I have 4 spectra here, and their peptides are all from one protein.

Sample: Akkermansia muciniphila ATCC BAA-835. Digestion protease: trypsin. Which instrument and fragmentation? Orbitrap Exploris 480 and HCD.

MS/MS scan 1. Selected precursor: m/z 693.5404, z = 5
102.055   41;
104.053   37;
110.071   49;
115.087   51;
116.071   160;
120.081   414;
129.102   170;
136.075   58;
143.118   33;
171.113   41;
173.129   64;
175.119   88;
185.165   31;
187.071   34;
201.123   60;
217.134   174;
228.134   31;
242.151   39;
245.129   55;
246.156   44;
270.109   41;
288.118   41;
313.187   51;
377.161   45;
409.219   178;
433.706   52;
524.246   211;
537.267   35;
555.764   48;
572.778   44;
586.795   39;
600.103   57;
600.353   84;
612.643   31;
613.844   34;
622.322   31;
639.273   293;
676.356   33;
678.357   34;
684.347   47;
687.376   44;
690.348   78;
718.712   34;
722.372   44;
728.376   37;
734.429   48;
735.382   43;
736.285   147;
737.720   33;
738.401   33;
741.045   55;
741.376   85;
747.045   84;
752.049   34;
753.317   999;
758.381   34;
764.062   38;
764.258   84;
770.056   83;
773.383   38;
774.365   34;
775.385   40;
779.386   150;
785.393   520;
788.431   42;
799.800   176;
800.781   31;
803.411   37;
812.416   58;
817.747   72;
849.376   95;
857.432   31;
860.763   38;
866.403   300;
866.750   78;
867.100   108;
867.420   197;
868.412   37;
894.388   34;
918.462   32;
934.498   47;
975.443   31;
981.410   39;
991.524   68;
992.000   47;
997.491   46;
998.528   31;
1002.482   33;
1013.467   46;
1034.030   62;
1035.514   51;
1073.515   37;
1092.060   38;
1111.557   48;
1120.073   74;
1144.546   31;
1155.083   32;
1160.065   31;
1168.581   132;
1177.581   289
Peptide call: EGTPFKKPIVEFSYKDDSLGDPFINDDYAR
Match confidence: 0.99
Labelled peaks:
m/z 753.317: y6
m/z 785.393: b21^3
m/z 120.081: imm(F)
m/z 866.403: y7
m/z 639.273: y5
m/z 1177.581: b21^2
m/z 524.246: y4
m/z 409.219: y3
m/z 217.134: internal PF-CO
m/z 736.285: y6-NH3
m/z 1168.581: b21-H2O^2
m/z 849.376: y7-NH3
m/z 175.119: y1
m/z 747.045: b20^3
m/z 690.348: b18^3
m/z 1120.073: b20^2
m/z 817.747: b22^3
m/z 173.129: internal SL-CO
m/z 201.123: internal SL
m/z 812.416: b14^2
m/z 136.075: imm(Y)
m/z 245.129: internal PF
m/z 433.706: y7^2
m/z 555.764: y9^2
m/z 1111.557: b20-NH3^2
m/z 1013.467: y8
m/z 377.161: y6^2
m/z 246.156: y2
m/z 687.376: b12^2
m/z 722.372: b13-NH3^2
m/z 788.431: b7
m/z 171.113: internal LG
m/z 270.109: b3-H2O
m/z 288.118: b3
m/z 102.055: a1
m/z 803.411: b14-H2O^2
m/z 1073.515: b28^3
m/z 613.844: b11^2
m/z 187.071: b2
m/z 143.118: internal LG-CO
m/z 228.134: internal IN

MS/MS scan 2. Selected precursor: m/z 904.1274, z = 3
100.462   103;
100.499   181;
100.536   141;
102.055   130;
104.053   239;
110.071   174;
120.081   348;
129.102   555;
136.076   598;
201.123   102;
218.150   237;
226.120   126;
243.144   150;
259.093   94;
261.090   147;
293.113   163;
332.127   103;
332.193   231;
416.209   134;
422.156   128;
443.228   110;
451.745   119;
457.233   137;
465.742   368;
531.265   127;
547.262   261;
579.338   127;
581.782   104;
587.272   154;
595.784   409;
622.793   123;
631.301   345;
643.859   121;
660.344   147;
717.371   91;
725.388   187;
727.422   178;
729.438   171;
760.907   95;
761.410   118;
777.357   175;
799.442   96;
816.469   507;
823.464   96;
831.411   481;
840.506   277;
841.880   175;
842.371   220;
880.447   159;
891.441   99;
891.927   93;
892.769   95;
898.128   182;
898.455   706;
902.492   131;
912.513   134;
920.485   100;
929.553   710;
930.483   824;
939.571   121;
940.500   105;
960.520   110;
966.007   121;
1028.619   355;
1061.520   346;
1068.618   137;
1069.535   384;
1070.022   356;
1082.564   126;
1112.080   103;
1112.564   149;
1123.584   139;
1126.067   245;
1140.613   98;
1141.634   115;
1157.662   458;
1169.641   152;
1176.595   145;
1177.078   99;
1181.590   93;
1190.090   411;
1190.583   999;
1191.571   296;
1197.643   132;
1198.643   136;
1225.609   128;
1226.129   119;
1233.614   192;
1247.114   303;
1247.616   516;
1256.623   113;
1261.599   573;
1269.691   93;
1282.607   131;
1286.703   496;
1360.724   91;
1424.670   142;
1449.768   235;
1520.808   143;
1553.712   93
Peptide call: FRQDLGNVMEAYEEVLSRLQNKA
Match confidence: 0.99
Labelled peaks:
m/z 1190.583: b20^2 M+1
m/z 930.483: b8
m/z 929.553: y8
m/z 898.455: precursor-NH3^3
m/z 136.076: imm(Y)
m/z 1261.599: b11
m/z 1247.616: b21^2 M+1
m/z 816.469: y7
m/z 1286.703: y11
m/z 831.411: b7
m/z 1157.662: y10
m/z 1190.090: b20^2
m/z 595.784: b10^2
m/z 465.742: b8^2
m/z 1028.619: y9
m/z 120.081: imm(F)
m/z 1061.520: b9
m/z 631.301: b11^2
m/z 1247.114: b21^2
m/z 547.262: b4
m/z 1126.067: b19^2
m/z 104.053: imm(M)
m/z 218.150: y2
m/z 1449.768: y12
m/z 332.193: y3
m/z 725.388: y12^2
m/z 898.128: precursor-H2O^3
m/z 777.357: b13^2
m/z 841.880: b14^2
m/z 729.438: y6
m/z 293.113: internal YE
m/z 587.272: b10-NH3^2
m/z 243.144: internal NK
m/z 261.090: internal ME
m/z 660.344: b5
m/z 1520.808: y13
m/z 1424.670: b12
m/z 457.233: b8-NH3^2
m/z 416.209: b7^2
m/z 102.055: imm(E)
m/z 422.156: internal YEE
m/z 531.265: b9^2
m/z 579.338: y10^2
m/z 1082.564: y19^2
m/z 622.793: b11-NH3^2
m/z 643.859: y11^2
m/z 761.410: y13^2 M+1
m/z 443.228: y4-NH3
m/z 332.127: internal MEA
m/z 201.123: y2-NH3
m/z 799.442: y7-NH3
m/z 760.907: y13^2
m/z 259.093: internal EE
m/z 1181.590: b20-NH3^2
m/z 1269.691: y11-NH3
m/z 1553.712: b13
m/z 717.371: b6

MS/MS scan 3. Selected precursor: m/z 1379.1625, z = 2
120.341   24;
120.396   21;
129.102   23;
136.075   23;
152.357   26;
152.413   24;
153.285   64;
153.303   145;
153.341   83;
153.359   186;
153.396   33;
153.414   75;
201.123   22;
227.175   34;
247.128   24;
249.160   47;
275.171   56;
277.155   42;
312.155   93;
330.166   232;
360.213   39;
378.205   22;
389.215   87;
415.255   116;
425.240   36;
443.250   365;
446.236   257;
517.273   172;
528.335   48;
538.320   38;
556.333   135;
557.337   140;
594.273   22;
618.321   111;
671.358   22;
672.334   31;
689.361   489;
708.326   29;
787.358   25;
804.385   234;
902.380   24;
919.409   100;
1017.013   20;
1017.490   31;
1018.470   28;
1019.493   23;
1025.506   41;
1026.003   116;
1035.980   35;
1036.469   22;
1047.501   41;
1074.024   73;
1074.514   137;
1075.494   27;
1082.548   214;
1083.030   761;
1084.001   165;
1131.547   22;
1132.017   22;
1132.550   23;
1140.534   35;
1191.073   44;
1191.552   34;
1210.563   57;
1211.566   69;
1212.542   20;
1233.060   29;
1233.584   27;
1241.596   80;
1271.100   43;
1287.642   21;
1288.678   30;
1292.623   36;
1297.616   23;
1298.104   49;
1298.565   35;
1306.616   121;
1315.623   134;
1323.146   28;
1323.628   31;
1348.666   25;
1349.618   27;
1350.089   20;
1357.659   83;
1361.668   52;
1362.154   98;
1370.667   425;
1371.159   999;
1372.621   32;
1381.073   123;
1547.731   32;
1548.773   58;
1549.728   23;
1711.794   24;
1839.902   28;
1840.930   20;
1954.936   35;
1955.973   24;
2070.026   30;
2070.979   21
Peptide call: LYTTDNPNVLRMEYKDDATAGNGAK
Match confidence: 0.99
Labelled peaks:
m/z 1371.159: precursor-NH3^2 M+1
m/z 689.361: y8
m/z 1370.667: precursor-NH3^2
m/z 446.236: y5
m/z 804.385: y9
m/z 1082.548: y20^2
m/z 517.273: y6
m/z 618.321: y7
m/z 919.409: b8
m/z 389.215: y4
m/z 1074.024: y20-NH3^2
m/z 1211.566: y12 M+1
m/z 1210.563: y12
m/z 275.171: y3
m/z 249.160: a2
m/z 277.155: b2
m/z 1047.501: y11
m/z 1025.506: y19^2
m/z 1547.731: b13
m/z 672.334: y8-NH3
m/z 708.326: b6
m/z 1233.060: b22-H2O^2
m/z 1018.470: b9
m/z 1233.584: b22-NH3^2
m/z 787.358: b7-H2O
m/z 902.380: b8-NH3
m/z 136.075: imm(Y)
m/z 129.102: y1-H2O
m/z 1132.550: b10 M+1
m/z 1297.616: b24-NH3^2
m/z 201.123: y2-NH3
m/z 378.205: b3
m/z 671.358: y8-H2O
m/z 1131.547: b10
m/z 594.273: b5

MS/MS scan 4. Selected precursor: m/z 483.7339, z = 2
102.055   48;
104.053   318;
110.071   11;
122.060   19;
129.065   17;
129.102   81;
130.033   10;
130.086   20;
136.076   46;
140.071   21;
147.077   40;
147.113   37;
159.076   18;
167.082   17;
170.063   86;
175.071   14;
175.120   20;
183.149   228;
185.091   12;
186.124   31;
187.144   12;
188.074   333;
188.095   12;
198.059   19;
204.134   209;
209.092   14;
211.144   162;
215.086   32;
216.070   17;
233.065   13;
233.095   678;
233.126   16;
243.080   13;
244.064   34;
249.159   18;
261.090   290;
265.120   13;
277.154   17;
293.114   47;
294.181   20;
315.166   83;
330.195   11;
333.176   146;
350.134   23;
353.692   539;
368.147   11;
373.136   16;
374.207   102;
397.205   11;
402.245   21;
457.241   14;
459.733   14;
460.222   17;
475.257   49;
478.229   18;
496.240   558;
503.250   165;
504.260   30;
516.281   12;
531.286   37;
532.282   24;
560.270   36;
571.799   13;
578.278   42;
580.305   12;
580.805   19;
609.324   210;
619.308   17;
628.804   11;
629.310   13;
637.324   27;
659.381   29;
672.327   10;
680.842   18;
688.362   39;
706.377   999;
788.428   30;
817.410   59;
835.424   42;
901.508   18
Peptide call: MEPIYEGK
Match confidence: 0.99
Labelled peaks:
m/z 706.377: y6
m/z 233.095: a2
m/z 496.240: y4
m/z 353.692: y6^2
m/z 104.053: imm(M)
m/z 261.090: b2
m/z 183.149: internal PI-CO
m/z 609.324: y5
m/z 204.134: y2
m/z 503.250: internal EPIY
m/z 211.144: internal PI
m/z 333.176: y3
m/z 374.207: internal PIY
m/z 315.166: y3-H2O
m/z 129.102: y1-H2O
m/z 817.410: y7-H2O
m/z 102.055: imm(E)
m/z 293.114: internal YE
m/z 136.076: imm(Y)
m/z 835.424: y7
m/z 688.362: y6-H2O
m/z 147.113: y1
m/z 560.270: internal PIYEG
m/z 186.124: y2-H2O
m/z 350.134: internal YEG
m/z 130.086: y1-NH3
m/z 249.159: internal IY-CO
m/z 478.229: y4-H2O
m/z 277.154: internal IY
m/z 243.080: b2-H2O
m/z 265.120: internal YE-CO
Apparently also in the isolation window: SSNEELEKELNR (3+), giving b2 175.071, y1 175.120, y3 402.245, y4 531.286, y5 659.381, y6 788.428, y7 901.508

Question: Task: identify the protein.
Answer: Phosphoribosylaminoimidazole-succinocarboxamide synthase (purC, B2UP00).

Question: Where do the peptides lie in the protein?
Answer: MEPIYEGK (1-8), LYTTDNPNVLRMEYKDDATAGNGAK (12-36), EGTPFKKPIVEFSYKDDSLGDPFINDDYAR (106-135), FRQDLGNVMEAYEEVLSRLQNKA (214-236).

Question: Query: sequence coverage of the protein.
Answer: 86 of 236 residues, which is 36%.